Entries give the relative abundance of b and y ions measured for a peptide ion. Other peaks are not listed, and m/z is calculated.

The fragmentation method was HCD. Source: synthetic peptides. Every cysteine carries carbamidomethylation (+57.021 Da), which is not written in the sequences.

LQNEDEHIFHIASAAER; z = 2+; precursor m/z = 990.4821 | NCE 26
175.119 Th / 21 = y1+
242.150 Th / 17 = b2+
356.193 Th / 8 = b3+
375.199 Th / 8 = y3+
485.235 Th / 8 = b4+
533.268 Th / 19 = y5+
600.262 Th / 8 = b5+
604.305 Th / 42 = y6+
690.855 Th / 20 = y12++
717.389 Th / 29 = y7+
729.305 Th / 9 = b6+
748.368 Th / 11 = y13++
812.889 Th / 9 = y14++
854.448 Th / 53 = y8+
866.364 Th / 36 = b7+
869.911 Th / 52 = y15++
933.940 Th / 8 = y16++
979.448 Th / 54 = b8+
1001.516 Th / 100 = y9+
1114.600 Th / 36 = y10+
1126.516 Th / 25 = b9+
1251.659 Th / 30 = y11+
1263.575 Th / 16 = b10+
1376.659 Th / 29 = b11+
1380.702 Th / 19 = y12+
1447.696 Th / 10 = b12+

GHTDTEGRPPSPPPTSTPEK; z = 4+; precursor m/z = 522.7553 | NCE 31
147.113 Th / 4 = y1+
195.088 Th / 16 = b2+
296.135 Th / 4 = b3+
373.208 Th / 13 = y3+
380.198 Th / 3 = y7++
411.162 Th / 2 = b4+
427.691 Th / 2 = b8++
428.724 Th / 7 = y8++
474.256 Th / 5 = y4+
476.218 Th / 5 = b9++
477.251 Th / 9 = y9++
524.744 Th / 1 = b10++
561.288 Th / 4 = y5+
568.260 Th / 100 = b11++
641.253 Th / 2 = b6+
662.336 Th / 7 = y6+
724.381 Th / 1 = y14++
759.388 Th / 34 = y7+
839.426 Th / 3 = y16++
854.375 Th / 2 = b8+
856.441 Th / 10 = y8+

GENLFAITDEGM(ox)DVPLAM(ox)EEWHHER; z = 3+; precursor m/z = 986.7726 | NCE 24
301.114 Th / 28 = b3+
414.198 Th / 15 = b4+
561.267 Th / 13 = b5+
578.279 Th / 3 = y4+
632.304 Th / 15 = b6+
725.830 Th / 21 = y11++
745.388 Th / 8 = b7+
846.436 Th / 3 = b8+
934.906 Th / 13 = y15++
999.428 Th / 21 = y16++
1056.941 Th / 26 = y17++
1107.465 Th / 100 = y18++
1164.007 Th / 51 = y19++
1199.526 Th / 85 = y20++
1273.060 Th / 62 = y21++
1329.602 Th / 10 = y22++
1386.623 Th / 8 = y23++
1450.653 Th / 10 = y11+

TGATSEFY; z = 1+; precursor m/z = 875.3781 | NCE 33
159.076 Th / 45 = b2+
182.081 Th / 32 = y1+
230.114 Th / 100 = b3+
329.150 Th / 73 = y2+
331.161 Th / 66 = b4+
418.193 Th / 20 = b5+
458.192 Th / 17 = y3+
547.236 Th / 27 = b6+
694.304 Th / 10 = b7+

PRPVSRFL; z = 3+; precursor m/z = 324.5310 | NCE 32
127.584 Th / 6 = b2++
132.102 Th / 5 = y1+
176.111 Th / 2 = b3++
254.161 Th / 92 = b2+
269.161 Th / 2 = b5++
279.170 Th / 16 = y2+
347.211 Th / 21 = b6++
351.214 Th / 7 = b3+
359.716 Th / 4 = y6++
435.271 Th / 10 = y3+
437.767 Th / 30 = y7++
450.282 Th / 5 = b4+
522.303 Th / 100 = y4+
537.314 Th / 3 = b5+
621.372 Th / 48 = y5+
718.425 Th / 24 = y6+

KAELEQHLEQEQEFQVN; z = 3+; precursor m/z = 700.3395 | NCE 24
133.061 Th / 46 = y1+
200.139 Th / 2 = b2+
232.129 Th / 34 = y2+
360.188 Th / 5 = y3+
507.256 Th / 2 = y4+
539.780 Th / 2 = b9++
603.809 Th / 5 = b10++
668.331 Th / 9 = b11++
699.367 Th / 1 = b6+
732.360 Th / 23 = b12++
796.881 Th / 93 = b13++
836.426 Th / 1 = b7+
870.415 Th / 41 = b14++
934.445 Th / 100 = b15++
949.510 Th / 2 = b8+
983.979 Th / 32 = b16++
1078.553 Th / 1 = b9+

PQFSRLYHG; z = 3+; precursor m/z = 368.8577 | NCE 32
213.098 Th / 100 = y2+
226.119 Th / 27 = b2+
308.664 Th / 31 = b5++
323.177 Th / 2 = y5++
365.206 Th / 13 = b6++
366.693 Th / 9 = y6++
373.187 Th / 3 = b3+
376.162 Th / 15 = y3+
440.227 Th / 42 = y7++
446.737 Th / 5 = b7++
460.219 Th / 2 = b4+
489.246 Th / 8 = y4+
504.257 Th / 15 = y8++
616.320 Th / 17 = b5+
645.347 Th / 5 = y5+
729.404 Th / 11 = b6+
732.379 Th / 44 = y6+
879.447 Th / 23 = y7+

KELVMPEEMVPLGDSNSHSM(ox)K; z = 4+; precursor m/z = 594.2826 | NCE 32
147.113 Th / 2 = y1+
258.145 Th / 2 = b2+
294.148 Th / 2 = y2+
371.229 Th / 2 = b3+
381.180 Th / 5 = y3+
396.849 Th / 17 = y11+++
403.677 Th / 2 = y7++
461.190 Th / 2 = y8++
470.297 Th / 8 = b4+
478.742 Th / 2 = b8++
489.701 Th / 12 = y9++
518.239 Th / 3 = y4+
544.262 Th / 1 = b9++
546.243 Th / 14 = y10++
591.931 Th / 1 = y16+++
594.769 Th / 100 = y11++
601.338 Th / 23 = b5+
605.271 Th / 3 = y5+
644.304 Th / 5 = y12++
719.314 Th / 2 = y6+
806.346 Th / 6 = y7+
827.433 Th / 6 = b7+
921.373 Th / 3 = y8+
956.476 Th / 25 = b8+
978.395 Th / 26 = y9+
1087.516 Th / 20 = b9+
1091.479 Th / 7 = y10+
1186.585 Th / 3 = b10+
1188.531 Th / 5 = y11+

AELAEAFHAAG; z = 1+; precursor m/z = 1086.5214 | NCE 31
201.087 Th / 13 = b2+
218.114 Th / 2 = y3+
314.171 Th / 25 = b3+
355.172 Th / 95 = y4+
385.208 Th / 27 = b4+
502.241 Th / 36 = y5+
514.251 Th / 20 = b5+
573.278 Th / 23 = y6+
585.288 Th / 54 = b6+
702.321 Th / 11 = y7+
732.356 Th / 36 = b7+
773.358 Th / 6 = y8+
869.415 Th / 95 = b8+
886.442 Th / 8 = y9+
940.452 Th / 100 = b9+
1011.489 Th / 47 = b10+

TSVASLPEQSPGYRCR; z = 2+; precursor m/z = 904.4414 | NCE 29
175.119 Th / 16 = y1+
189.087 Th / 7 = b2+
288.155 Th / 14 = b3+
335.150 Th / 11 = y2+
359.193 Th / 12 = b4+
446.225 Th / 8 = b5+
491.251 Th / 2 = y3+
512.243 Th / 29 = y8++
559.309 Th / 5 = b6+
625.291 Th / 53 = y10++
681.833 Th / 13 = y11++
725.349 Th / 15 = y12++
760.867 Th / 15 = y13++
808.388 Th / 15 = y6+
810.402 Th / 12 = y14++
817.386 Th / 2 = b15++
853.918 Th / 6 = y15++
895.420 Th / 100 = y7+
1000.495 Th / 3 = b10+
1023.479 Th / 16 = y8+
1152.521 Th / 3 = y9+
1249.574 Th / 41 = y10+
1449.690 Th / 6 = y12+
1473.733 Th / 5 = b14+
1520.727 Th / 3 = y13+
1633.764 Th / 6 = b15+

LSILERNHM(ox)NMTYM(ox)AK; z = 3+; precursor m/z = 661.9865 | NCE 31
147.113 Th / 100 = y1+
201.123 Th / 79 = b2+
218.150 Th / 29 = y2+
314.207 Th / 7 = b3+
365.185 Th / 14 = y3+
482.272 Th / 36 = b8++
528.249 Th / 14 = y4+
612.811 Th / 21 = b10++
629.296 Th / 29 = y5+
678.332 Th / 21 = b11++
728.855 Th / 14 = b12++
760.337 Th / 14 = y6+
779.334 Th / 29 = y12++
810.387 Th / 14 = b13++
835.876 Th / 57 = y13++
874.380 Th / 21 = y7+
883.905 Th / 7 = b14++
892.418 Th / 29 = y14++
935.934 Th / 36 = y15++
963.537 Th / 21 = b8+
1021.415 Th / 7 = y8+

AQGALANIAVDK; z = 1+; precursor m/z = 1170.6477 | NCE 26
200.103 Th / 3 = b2+
257.124 Th / 4 = b3+
262.140 Th / 5 = y2+
328.162 Th / 10 = b4+
432.245 Th / 26 = y4+
441.246 Th / 17 = b5+
512.283 Th / 19 = b6+
545.329 Th / 31 = y5+
626.326 Th / 36 = b7+
659.372 Th / 64 = y6+
730.409 Th / 47 = y7+
739.410 Th / 100 = b8+
810.447 Th / 56 = b9+
843.493 Th / 22 = y8+
909.515 Th / 57 = b10+
914.531 Th / 6 = y9+
971.552 Th / 46 = y10+
1024.542 Th / 42 = b11+

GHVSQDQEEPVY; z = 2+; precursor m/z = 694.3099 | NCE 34
182.081 Th / 44 = y1+
195.088 Th / 52 = b2+
281.150 Th / 24 = y2+
294.156 Th / 57 = b3+
312.640 Th / 7 = b6++
376.670 Th / 5 = b7++
378.202 Th / 65 = y3+
381.188 Th / 17 = b4+
441.191 Th / 12 = b8++
505.712 Th / 3 = b9++
509.247 Th / 25 = b5+
624.274 Th / 38 = b6+
752.332 Th / 42 = b7+
881.375 Th / 53 = b8+
1010.417 Th / 100 = b9+
1206.539 Th / 7 = b11+